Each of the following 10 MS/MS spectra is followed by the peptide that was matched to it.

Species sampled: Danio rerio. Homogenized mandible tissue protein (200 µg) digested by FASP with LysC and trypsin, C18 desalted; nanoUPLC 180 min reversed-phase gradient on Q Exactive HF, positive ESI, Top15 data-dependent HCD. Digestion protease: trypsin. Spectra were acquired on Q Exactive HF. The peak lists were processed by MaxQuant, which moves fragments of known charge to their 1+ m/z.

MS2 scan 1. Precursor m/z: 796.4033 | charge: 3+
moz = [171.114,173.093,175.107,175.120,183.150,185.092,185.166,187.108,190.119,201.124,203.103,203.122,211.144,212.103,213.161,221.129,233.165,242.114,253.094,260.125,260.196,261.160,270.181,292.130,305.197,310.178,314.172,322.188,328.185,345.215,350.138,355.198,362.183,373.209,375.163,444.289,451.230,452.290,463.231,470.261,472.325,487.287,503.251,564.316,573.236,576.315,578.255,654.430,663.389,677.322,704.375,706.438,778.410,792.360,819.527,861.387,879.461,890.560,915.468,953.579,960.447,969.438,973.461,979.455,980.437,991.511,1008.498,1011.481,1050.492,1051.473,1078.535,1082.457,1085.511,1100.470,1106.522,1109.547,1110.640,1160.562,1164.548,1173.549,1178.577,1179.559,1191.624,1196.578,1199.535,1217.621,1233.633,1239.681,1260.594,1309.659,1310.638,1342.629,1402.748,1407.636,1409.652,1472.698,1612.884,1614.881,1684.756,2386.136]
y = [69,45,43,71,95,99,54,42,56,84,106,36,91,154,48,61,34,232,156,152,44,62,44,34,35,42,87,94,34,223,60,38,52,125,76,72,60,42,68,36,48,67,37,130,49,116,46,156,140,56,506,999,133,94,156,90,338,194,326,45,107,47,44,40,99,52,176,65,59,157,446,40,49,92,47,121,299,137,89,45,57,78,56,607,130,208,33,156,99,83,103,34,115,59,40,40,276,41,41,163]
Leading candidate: DHPILQPNYLSTETDVLEFR (confidence 0.99)
Protein: Choline dehydrogenase (chdh, E7EY13); Neutral mass: 2386.188 Da
Peak labels: y1 at 175.120 | y2 at 322.188 | y3 at 451.230 | y4 at 564.316 | y5 at 663.389 | y6 at 778.410 | y7 at 879.461 | y8 at 1008.498 | y9 at 1109.547 | y10 at 1196.578 | y11 at 1309.659 | b2 at 253.094 | b4 at 463.231 | b5 at 576.315 | b6 at 704.375 | b8 at 915.468 | b9 at 1078.535 | b10 at 1191.624 | y10-H2O at 1178.577 | y10-NH3 at 1179.559 | int(DVL) at 328.185 | int(PILQ) at 452.290

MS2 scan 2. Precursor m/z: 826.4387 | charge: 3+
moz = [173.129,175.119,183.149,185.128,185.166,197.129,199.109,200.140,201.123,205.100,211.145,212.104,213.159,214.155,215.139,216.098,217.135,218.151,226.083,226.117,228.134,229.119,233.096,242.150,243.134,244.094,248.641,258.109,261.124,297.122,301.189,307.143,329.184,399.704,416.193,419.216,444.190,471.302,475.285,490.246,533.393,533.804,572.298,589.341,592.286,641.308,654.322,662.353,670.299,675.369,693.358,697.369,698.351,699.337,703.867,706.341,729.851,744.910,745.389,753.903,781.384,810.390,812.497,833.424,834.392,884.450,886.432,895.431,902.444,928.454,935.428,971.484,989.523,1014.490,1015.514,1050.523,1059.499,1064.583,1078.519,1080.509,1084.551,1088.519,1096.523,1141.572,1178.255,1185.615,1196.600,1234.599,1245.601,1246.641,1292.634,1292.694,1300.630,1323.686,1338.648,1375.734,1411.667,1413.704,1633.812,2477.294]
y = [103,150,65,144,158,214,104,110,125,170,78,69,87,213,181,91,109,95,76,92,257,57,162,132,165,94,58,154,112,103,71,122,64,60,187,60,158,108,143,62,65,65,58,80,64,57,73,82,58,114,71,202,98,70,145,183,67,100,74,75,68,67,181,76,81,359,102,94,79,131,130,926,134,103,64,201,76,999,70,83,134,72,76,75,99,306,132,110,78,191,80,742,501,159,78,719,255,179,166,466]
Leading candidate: RTLVAIGTHDLDTISGPFTYTAK (confidence 0.90)
Protein: Phenylalanine--tRNA ligase beta subunit (farsb, Q5RKM6); Neutral mass: 2476.294 Da
Peak labels: y2 at 218.151 | y8 at 884.450 | y9 at 971.484 | y10 at 1084.551 | y11 at 1185.615 | y12 at 1300.630 | y13 at 1413.704 | y15++ at 833.424 | b8 at 812.497 | b9++ at 475.285 | b10 at 1064.583 | b11++ at 589.341 | b12 at 1292.694 | b13++ at 697.369 | b14++ at 753.903 | y2-H2O at 200.140 | y2-NH3 at 201.123 | y3-H2O at 301.189 | y7-NH3 at 810.390 | y13-H2O++ at 698.351 | b13-H2O at 1375.734 | b14-H2O++ at 744.910 | b19-H2O++ at 989.523 | precursor at 2477.294 | int(AI) at 185.128 | int(LV-CO) at 185.166 | int(TL-H2O) at 197.129 | int(LV) at 213.159 | int(TL) at 215.139 | int(DL) at 229.119 | int(AIG) at 242.150

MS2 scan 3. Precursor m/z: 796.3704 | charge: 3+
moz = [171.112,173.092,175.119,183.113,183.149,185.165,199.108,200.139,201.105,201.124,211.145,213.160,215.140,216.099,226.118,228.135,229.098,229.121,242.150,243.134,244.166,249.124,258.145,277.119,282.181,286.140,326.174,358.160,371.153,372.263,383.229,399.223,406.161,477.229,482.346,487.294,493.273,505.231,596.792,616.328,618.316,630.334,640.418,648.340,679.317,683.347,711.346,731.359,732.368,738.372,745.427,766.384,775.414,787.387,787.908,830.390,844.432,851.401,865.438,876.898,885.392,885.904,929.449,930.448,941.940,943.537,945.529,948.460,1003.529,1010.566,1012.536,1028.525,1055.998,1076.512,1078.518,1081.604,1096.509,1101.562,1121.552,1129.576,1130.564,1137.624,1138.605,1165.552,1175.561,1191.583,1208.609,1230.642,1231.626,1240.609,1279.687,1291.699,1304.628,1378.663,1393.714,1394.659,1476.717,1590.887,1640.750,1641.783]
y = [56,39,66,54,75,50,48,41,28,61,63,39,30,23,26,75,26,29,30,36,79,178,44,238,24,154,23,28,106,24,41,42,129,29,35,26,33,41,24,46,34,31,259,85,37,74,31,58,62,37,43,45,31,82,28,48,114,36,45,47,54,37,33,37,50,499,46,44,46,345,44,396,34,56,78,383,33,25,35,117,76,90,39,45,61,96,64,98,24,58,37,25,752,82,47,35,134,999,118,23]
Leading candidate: FEEVIESC[+57.0215]YTGEVLEDDKPK (confidence 0.98)
Neutral mass: 2386.089 Da
Peak labels: y2 at 244.166 | y3 at 372.263 | y4 at 487.294 | y6 at 731.359 | y7 at 844.432 | y10 at 1129.576 | y11 at 1230.642 | y14 at 1640.750 | y15++ at 885.392 | y16++ at 941.940 | y18++ at 1055.998 | b2 at 277.119 | b3 at 406.161 | b4 at 505.231 | b5 at 618.316 | y15-NH3++ at 876.898 | a2 at 249.124

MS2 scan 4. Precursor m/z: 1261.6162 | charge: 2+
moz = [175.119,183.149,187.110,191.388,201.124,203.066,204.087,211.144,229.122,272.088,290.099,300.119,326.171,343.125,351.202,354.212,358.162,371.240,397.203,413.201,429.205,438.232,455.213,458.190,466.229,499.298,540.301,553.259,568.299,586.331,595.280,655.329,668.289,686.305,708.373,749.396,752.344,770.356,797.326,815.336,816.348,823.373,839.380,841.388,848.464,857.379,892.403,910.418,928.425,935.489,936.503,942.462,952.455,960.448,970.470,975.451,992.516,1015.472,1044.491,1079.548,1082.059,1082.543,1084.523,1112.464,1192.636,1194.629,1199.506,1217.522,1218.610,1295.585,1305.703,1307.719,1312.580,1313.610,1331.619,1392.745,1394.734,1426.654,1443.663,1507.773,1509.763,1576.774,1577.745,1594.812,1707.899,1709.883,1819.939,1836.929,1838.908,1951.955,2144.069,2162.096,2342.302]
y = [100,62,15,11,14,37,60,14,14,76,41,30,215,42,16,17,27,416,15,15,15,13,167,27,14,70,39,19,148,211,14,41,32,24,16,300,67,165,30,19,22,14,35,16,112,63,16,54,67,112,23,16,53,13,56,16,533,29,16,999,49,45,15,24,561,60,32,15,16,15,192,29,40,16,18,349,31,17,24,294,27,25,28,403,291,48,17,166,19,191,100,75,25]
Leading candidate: SDSAPLDELSDSLLSGSVYSQPVR (confidence 0.99)
Protein: Uncharacterized protein isoform X1 (LOC100330805, A0AC58JX08); Neutral mass: 2521.218 Da
Peak labels: y1 at 175.119 | y3 at 371.240 | y4 at 499.298 | y5 at 586.331 | y6 at 749.396 | y7 at 848.464 | y8 at 935.489 | y9 at 992.516 | y10 at 1079.548 | y11 at 1192.636 | y12 at 1305.703 | y13 at 1392.745 | y14 at 1507.773 | y15 at 1594.812 | y16 at 1707.899 | y17 at 1836.929 | y18 at 1951.955 | y20 at 2162.096 | b2 at 203.066 | b3 at 290.099 | b5 at 458.190 | b7 at 686.305 | b8 at 815.336 | b9 at 928.425 | b10 at 1015.472 | b12 at 1217.522 | b14 at 1443.663 | y3-NH3 at 354.212 | y15-H2O at 1576.774 | y17-NH3 at 1819.939 | y20-H2O at 2144.069 | b3-H2O at 272.088 | b4-H2O at 343.125 | b6-H2O at 553.259 | b7-H2O at 668.289 | b8-H2O at 797.326 | b9-H2O at 910.418 | b11-H2O at 1112.464 | b12-H2O at 1199.506 | b13-H2O at 1312.580 | int(PL-CO) at 183.149 | int(LS) at 201.124 | int(PL) at 211.144 | int(PLD) at 326.171 | int(LDE) at 358.162 | int(PLDE) at 455.213 | int(PLDEL) at 568.299 | int(PLDELS) at 655.329

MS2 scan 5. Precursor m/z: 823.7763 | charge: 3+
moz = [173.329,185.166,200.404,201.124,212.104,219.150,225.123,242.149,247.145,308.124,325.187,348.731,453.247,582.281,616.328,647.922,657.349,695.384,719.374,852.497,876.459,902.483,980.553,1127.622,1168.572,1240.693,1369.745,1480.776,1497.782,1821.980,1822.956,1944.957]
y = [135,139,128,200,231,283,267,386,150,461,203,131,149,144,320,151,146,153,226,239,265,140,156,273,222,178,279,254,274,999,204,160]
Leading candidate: LQSGYVPNIQELFQILDNHLK (confidence 0.90)
Protein: Selenoprotein T2 (selenot2, Q502K9); Neutral mass: 2468.307 Da
Peak labels: y7 at 852.497 | y8 at 980.553 | y9 at 1127.622 | y10 at 1240.693 | y11 at 1369.745 | y12 at 1497.782 | y15 at 1821.980 | b2 at 242.149 | y12-NH3 at 1480.776 | y15-H2O++ at 902.483 | b2-NH3 at 225.123 | int(PN) at 212.104 | int(SGY) at 308.124 | int(PNI) at 325.187 | int(PNIQ) at 453.247

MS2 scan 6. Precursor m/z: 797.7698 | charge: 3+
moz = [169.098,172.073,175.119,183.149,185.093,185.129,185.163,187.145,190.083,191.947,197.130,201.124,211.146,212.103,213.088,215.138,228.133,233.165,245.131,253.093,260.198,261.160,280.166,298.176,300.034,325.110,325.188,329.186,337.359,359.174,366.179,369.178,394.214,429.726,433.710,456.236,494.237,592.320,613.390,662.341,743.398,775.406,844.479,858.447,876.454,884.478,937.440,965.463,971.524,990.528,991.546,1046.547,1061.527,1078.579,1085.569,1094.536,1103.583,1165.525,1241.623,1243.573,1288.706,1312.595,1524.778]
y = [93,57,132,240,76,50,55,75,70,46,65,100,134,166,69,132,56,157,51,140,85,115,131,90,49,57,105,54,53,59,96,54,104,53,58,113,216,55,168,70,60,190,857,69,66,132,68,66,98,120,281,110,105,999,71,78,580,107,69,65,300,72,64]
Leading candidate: DHLQPAITLNPISFPSADLTLK (confidence 0.90)
Protein: Protein PRRC2B isoform X1 (prrc2b, A0A8M2BJD6); Neutral mass: 2390.288 Da
Peak labels: y2 at 260.198 | y8 at 844.479 | y9 at 991.546 | y10 at 1078.579 | y12 at 1288.706 | b2 at 253.093 | b3 at 366.179 | b4 at 494.237 | b7 at 775.406 | b8 at 876.454 | b10 at 1103.583 | b8-H2O at 858.447 | b8-H2O++ at 429.726 | b9-H2O at 971.524 | b10-H2O at 1085.569 | int(PA) at 169.098 | int(PI-CO) at 183.149 | int(PS) at 185.093 | int(AI) at 185.129 | int(IT-CO) at 187.145 | int(IT-H2O) at 197.130 | int(IS) at 201.124 | int(PI) at 211.146 | int(NP) at 212.103 | int(IT) at 215.138 | int(LN) at 228.133 | int(FP) at 245.131 | int(PIS-H2O) at 280.166 | int(PIS) at 298.176 | int(LNP) at 325.188

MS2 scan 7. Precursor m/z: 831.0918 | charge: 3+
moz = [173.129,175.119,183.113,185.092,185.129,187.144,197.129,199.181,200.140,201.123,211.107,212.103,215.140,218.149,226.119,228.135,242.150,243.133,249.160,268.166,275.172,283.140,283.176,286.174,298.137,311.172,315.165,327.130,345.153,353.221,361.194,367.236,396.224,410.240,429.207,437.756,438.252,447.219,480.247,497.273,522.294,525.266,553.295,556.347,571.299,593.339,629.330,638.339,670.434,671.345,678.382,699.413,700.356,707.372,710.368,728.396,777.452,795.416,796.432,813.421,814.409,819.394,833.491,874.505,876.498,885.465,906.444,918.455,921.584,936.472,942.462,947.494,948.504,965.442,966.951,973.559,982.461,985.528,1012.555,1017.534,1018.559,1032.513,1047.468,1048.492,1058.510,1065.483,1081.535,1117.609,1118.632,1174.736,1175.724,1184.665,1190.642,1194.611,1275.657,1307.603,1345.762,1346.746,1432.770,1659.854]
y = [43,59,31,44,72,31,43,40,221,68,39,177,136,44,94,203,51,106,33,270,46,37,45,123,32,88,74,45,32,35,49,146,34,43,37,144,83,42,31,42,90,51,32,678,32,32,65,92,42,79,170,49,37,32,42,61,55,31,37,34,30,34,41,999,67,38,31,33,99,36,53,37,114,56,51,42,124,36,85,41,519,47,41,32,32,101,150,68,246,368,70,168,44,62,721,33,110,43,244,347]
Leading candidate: LEPSTATLESYDPNVPVGVEFVK (confidence 0.99)
Protein: Matrin 3-like 1.2 isoform X1 (matr3l1.2, A0AC58H6E7); Neutral mass: 2490.254 Da
Peak labels: y3++ at 197.129 | y4 at 522.294 | y6 at 678.382 | y7 at 777.452 | y8 at 874.505 | y8++ at 437.756 | y9 at 973.559 | y11 at 1184.665 | b2 at 243.133 | b7 at 700.356 | b12 at 1307.603 | b8-H2O at 795.416 | a2 at 215.140 | int(ATL-H2O) at 268.166 | int(ATL) at 286.174 | int(PNV) at 311.172 | int(DPN) at 327.130 | int(VPVG) at 353.221 | int(NVPV) at 410.240 | int(PVGVEF) at 629.330

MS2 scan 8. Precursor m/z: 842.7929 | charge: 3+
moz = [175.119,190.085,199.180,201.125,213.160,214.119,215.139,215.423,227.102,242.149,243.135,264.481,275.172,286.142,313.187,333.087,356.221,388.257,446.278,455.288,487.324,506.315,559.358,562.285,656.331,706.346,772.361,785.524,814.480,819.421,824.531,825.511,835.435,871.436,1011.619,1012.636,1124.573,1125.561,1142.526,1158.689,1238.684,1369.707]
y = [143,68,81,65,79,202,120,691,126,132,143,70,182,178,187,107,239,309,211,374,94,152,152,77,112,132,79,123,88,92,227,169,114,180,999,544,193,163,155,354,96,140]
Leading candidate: LDEQGLLEDELLFPELLITIGR (confidence 0.90)
Protein: Caspase-8 isoform X1 (casp8, A0AC58JSH6); Neutral mass: 2525.357 Da
Peak labels: y1 at 175.119 | y4 at 446.278 | y5 at 559.358 | y7 at 785.524 | y9 at 1011.619 | y9++ at 506.315 | y10 at 1158.689 | b6 at 656.331 | b10 at 1142.526 | a2 at 201.125 | int(LLE) at 356.221

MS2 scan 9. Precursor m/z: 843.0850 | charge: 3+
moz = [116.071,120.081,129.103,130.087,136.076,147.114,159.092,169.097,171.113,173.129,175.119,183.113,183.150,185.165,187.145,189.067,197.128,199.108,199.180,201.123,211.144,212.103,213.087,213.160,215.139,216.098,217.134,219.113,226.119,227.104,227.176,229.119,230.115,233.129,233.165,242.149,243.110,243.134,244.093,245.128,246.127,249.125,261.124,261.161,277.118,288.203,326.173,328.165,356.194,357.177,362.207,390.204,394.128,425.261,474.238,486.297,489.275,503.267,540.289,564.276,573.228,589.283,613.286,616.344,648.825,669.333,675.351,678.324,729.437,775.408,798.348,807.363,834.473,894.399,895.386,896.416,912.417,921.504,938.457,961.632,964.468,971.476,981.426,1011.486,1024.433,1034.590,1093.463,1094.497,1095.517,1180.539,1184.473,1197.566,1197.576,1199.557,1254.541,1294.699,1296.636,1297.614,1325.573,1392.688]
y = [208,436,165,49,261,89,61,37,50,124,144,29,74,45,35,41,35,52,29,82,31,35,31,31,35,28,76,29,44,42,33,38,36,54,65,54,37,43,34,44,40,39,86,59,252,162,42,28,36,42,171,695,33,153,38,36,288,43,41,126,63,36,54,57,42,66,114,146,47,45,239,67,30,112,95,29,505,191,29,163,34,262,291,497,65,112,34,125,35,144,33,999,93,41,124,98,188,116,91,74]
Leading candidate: LFNQLLPFTQAC[+57.0215]LSSENPYER (confidence 0.99)
Protein: Importin-4 isoform X1 (ipo4, A0AC58IRC5); Neutral mass: 2526.233 Da
Peak labels: y1 at 175.119 | y4 at 564.276 | y5 at 678.324 | y6 at 807.363 | y7 at 894.399 | y8 at 981.426 | y9 at 1094.497 | y10 at 1254.541 | y11 at 1325.573 | b2 at 261.161 | b4 at 503.267 | b5 at 616.344 | b6 at 729.437 | a2 at 233.165 | int(NQL) at 356.194 | int(PFTQ) at 474.238 | Imm-F at 120.081 | Imm-Y at 136.076

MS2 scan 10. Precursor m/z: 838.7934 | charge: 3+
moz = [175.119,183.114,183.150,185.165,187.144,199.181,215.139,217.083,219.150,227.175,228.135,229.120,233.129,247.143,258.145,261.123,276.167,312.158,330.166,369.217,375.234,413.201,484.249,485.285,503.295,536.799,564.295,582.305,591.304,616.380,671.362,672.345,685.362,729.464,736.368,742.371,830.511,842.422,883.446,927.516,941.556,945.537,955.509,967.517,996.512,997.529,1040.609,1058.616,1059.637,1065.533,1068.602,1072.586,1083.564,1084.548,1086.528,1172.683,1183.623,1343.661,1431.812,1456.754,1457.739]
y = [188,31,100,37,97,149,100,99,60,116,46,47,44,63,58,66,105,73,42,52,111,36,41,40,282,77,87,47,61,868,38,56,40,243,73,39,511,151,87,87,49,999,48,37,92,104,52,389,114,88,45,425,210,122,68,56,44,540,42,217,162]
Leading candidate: ASETLPHFISPYLLDTILQVTR (confidence 0.99)
Protein: HEAT repeat-containing protein 1 (heatr1, Q7SY48); Neutral mass: 2513.358 Da
Peak labels: y1 at 175.119 | y2 at 276.167 | y3 at 375.234 | y4 at 503.295 | y5 at 616.380 | y6 at 729.464 | y7 at 830.511 | y8 at 945.537 | y9 at 1058.616 | y12 at 1431.812 | b7 at 736.368 | b8 at 883.446 | b9 at 996.512 | b10 at 1083.564 | b12 at 1343.661 | b12++ at 672.345 | b13 at 1456.754 | y4-H2O at 485.285 | y8-H2O at 927.516 | y9-H2O at 1040.609 | b5-H2O at 484.249 | b10-H2O at 1065.533 | b18-H2O++ at 997.529 | int(TL-CO) at 187.144 | int(LL-CO) at 199.181 | int(TL) at 215.139 | int(SE) at 217.083 | int(LL) at 227.175 | int(QV) at 228.135 | int(LD) at 229.120 | int(PY-CO) at 233.129 | int(PY) at 261.123 | int(LDT-H2O) at 312.158 | int(LDT) at 330.166 | int(PHFIS) at 582.305